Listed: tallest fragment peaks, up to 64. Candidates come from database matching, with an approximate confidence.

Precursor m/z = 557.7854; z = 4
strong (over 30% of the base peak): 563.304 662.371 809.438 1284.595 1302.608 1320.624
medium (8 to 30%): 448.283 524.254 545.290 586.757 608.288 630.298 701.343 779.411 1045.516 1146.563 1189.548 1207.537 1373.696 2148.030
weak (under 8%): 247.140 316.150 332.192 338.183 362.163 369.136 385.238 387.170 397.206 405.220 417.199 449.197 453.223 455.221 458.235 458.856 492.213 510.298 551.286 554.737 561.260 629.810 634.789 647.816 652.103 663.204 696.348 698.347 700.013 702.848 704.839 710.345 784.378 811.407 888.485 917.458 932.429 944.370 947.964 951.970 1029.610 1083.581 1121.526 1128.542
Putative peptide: LVSNHS[+27.9949]LHETSSVFVDSLTK
Certainty: speculative, 25%
Not ruled out: [+27.9949]-LVSNHSLHETSSVFVDSLTK (speculative, 10%)
Precursor neutral mass: 2227.112 Da
Ion assignments, taking the likeliest candidate: y4 at 448.283, y5 at 563.304, y6 at 662.371, y7 at 809.438, y7^2 at 405.220, b5 at 551.286, b7 at 779.411, b9 at 1045.516, b10 at 1146.563, b12 at 1320.624, b13^2 at 710.345, y5-H2O at 545.290, b4-NH3 at 397.206, b10-H2O at 1128.542, b11-H2O^2 at 608.288, b12-H2O at 1302.608, b13-H2O^2 at 701.343, internal DSL at 316.150, internal DSLT at 417.199

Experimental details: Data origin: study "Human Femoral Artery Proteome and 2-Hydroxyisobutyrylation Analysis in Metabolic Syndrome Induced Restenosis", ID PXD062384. Species: Homo sapiens. Digest: trypsin. Instrument: timsTOF Pro. The peak lists were processed by MaxQuant, which moves fragments of known charge to their 1+ m/z.